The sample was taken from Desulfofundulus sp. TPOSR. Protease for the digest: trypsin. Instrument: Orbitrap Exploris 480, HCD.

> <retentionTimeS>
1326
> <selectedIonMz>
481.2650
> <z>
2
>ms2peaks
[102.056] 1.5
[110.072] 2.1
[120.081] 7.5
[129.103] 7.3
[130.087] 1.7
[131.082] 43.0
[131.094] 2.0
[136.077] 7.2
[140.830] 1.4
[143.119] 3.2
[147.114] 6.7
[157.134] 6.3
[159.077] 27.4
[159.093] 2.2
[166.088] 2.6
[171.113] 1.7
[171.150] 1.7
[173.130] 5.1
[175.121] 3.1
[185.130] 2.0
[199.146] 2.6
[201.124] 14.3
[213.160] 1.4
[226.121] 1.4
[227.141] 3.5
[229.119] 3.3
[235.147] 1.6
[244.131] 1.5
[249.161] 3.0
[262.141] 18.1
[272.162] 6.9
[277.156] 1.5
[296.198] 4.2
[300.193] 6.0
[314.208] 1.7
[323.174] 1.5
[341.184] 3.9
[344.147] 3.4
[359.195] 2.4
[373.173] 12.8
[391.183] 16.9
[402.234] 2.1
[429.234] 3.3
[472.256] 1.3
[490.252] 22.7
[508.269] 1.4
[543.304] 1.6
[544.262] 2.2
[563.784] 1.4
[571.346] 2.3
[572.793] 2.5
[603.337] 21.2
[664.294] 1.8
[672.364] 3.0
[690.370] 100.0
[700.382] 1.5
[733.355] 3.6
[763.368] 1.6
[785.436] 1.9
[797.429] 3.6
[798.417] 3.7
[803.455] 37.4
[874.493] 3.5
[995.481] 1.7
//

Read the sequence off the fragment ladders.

The precursor ion (m/z 481.2650, charge 2+) has a neutral mass of 960.515 Da.

y series from the C-terminal end, starting value H2O + H+ (19.018):
y1 147.114: +128.096 = K
y2 262.141: +115.027 = D
y3 391.183: +129.042 = E
y4 490.252: +99.069 = V
y5 603.337: +113.085 = L/I
y6 690.370: +87.033 = S
y7 803.455: +113.085 = L/I
y8 874.493: +71.038 = A
Difference between MH+ and the last y ion: 87.03 = S

b series, read from the N-terminus, starting from a proton (1.007):
b2 159.077: +158.070 = maybe A + S, or G + T; order not shown
b3 272.162: +113.085 = L/I
b4 359.195: +87.033 = S
b6 571.346: +212.151 = maybe L/I + V; order not shown
From the end of the b ladder to the whole peptide (MH+, less water): 372.17 = possibly W + W

The sequence assigned to this spectrum is SAISLVEDK, and its computed mass is 960.513 Da. Note that the steps do not separate L from I.

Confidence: 99%
Peak annotations:
102.056 immonium E
129.103 y1-H2O
130.087 y1-NH3
131.082 a2
147.114 y1
157.134 internal AI-CO
159.077 b2
173.130 internal IS-CO
185.130 internal AI
201.124 internal IS
213.160 internal LV
229.119 internal VE
244.131 y2-H2O
262.141 y2
272.162 b3
296.198 internal ISL-H2O
300.193 internal SLV
314.208 internal ISL
341.184 b4-H2O
344.147 internal VED
359.195 b4
373.173 y3-H2O
391.183 y3
402.234 y7^2
429.234 y8-NH3^2
472.256 p-H2O^2
490.252 y4
571.346 b6
603.337 y5
672.364 y6-H2O
690.370 y6
785.436 y7-H2O
803.455 y7
874.493 y8